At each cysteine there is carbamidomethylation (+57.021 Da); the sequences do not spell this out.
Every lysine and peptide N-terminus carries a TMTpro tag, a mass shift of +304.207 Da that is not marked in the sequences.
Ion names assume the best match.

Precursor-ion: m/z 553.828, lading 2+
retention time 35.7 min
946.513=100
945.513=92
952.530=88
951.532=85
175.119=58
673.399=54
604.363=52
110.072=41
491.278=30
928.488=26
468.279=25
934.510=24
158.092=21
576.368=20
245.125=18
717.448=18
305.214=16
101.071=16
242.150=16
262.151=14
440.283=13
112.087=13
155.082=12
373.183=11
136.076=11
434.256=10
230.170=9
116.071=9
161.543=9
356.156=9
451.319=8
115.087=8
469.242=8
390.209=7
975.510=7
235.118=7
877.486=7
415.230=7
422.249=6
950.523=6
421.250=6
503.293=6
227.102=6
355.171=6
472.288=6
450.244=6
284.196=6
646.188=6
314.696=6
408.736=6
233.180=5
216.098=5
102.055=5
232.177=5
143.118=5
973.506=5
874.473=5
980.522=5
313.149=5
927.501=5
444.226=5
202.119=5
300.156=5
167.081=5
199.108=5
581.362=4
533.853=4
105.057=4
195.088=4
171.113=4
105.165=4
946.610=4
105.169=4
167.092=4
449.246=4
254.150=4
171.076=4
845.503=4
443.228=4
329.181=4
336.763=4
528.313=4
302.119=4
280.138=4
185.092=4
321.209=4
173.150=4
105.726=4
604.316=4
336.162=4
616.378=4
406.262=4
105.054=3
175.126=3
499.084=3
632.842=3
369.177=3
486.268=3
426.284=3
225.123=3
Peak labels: 175.119 (y1), 262.151 (y2), 390.209 (y3), 503.293 (y4), 616.378 (y5), 673.399 (y6), 434.256 (b1), 491.278 (b2), 604.363 (b3), 717.448 (b4), 845.503 (b5), 158.092 (y1-NH3), 245.125 (y2-NH3), 373.183 (y3-NH3), 486.268 (y4-NH3), 406.262 (a1), 576.368 (a3), 284.196 (internal GIL), 329.181 (internal LQS), 101.071 (imm(Q)), 102.055 (imm(E)), 112.087 (imm(R-NH3)), 305.214 (tag ion)
Suggested sequence: EGILQSR
Assignment confidence: firm
Modifications: only the fixed ones
Formula: C41[13C]7H84N12[15N]2O15
Theoretical neutral mass: 1105.6416 Da
From protein: Alpha-parvin (PARVA, Q9NVD7)
Protein positions: 222-228
Protein's organism: Homo sapiens
Neutral mass: 1105.641 Da

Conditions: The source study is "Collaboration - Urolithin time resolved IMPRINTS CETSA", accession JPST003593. The material is from Homo sapiens. HEK293 cells treated, heat-challenged (IMPRINTS-CETSA), soluble proteins digested, TMT16-labelled, pooled and fractionated offline; fractions analysed by LC-MS/MS on a Q Exactive. Conditions of this sample: strain: HEK293; material: cells; fraction: 8. The proteins were cleaved with trypsin. Fragment spectra were generated by HCD and measured on Q Exactive.